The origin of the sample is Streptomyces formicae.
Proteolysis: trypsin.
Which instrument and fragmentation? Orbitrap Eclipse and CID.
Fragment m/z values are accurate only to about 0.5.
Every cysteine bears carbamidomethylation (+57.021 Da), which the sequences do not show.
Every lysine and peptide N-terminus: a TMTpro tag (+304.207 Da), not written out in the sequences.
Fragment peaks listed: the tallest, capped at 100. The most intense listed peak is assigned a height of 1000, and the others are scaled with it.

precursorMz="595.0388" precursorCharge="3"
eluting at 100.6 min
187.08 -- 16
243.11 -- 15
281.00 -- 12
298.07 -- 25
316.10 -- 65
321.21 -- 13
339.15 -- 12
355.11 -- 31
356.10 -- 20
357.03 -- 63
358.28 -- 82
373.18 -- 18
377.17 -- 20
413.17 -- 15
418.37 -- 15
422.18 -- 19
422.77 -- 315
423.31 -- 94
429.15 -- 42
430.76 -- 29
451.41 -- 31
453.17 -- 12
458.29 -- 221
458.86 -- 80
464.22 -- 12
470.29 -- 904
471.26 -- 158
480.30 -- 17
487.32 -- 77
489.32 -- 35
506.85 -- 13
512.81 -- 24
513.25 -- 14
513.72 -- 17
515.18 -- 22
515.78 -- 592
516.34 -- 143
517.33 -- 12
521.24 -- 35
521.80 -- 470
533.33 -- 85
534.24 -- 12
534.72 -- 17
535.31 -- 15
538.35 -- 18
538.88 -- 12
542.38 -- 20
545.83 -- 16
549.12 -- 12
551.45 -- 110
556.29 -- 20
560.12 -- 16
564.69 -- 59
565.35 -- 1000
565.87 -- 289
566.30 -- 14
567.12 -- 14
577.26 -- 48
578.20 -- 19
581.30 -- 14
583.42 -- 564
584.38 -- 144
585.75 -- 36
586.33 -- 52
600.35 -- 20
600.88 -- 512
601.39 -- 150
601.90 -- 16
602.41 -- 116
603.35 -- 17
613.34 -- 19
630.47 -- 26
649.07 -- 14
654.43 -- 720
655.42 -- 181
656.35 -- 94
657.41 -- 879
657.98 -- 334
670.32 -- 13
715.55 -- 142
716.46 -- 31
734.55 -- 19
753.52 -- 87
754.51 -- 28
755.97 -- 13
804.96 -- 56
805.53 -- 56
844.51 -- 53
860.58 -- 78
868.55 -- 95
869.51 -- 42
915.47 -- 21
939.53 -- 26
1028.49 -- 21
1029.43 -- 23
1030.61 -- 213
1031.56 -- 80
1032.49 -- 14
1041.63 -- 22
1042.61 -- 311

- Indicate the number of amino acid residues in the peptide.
  14 residues long.

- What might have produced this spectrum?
  1. IALLEADVALPVVR: confident

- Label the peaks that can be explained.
  - 565.35: b8 2+ or y5-H2O
- 470.29: y4
- 657.41: b10 2+
- 654.43: y6
- 515.78: b7 2+
- 583.42: y5
- 600.88: b9 2+
- 422.77: b5 2+
- 458.29: b6 2+
- 1030.61: b7
- 655.42: y6 isotope
- 471.26: y4 isotope
- 715.55: b4
- 868.55: y8
- 753.52: y7
- 358.28: b4 2+
- 1031.56: b7 isotope
- 804.96: b13 2+
- 844.51: b5
- 869.51: y8 isotope
- 489.32: b2
- 716.46: b4 isotope
- 754.51: y7 isotope
- 939.53: y9
- 915.47: b6
- 377.17: y7 2+

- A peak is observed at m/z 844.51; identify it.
  The ion at m/z 844.51 is b5, corresponding to the first 5 residues (IALLE), charge 1+.

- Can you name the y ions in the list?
  y4, y5, y6, y7, y8 and y9.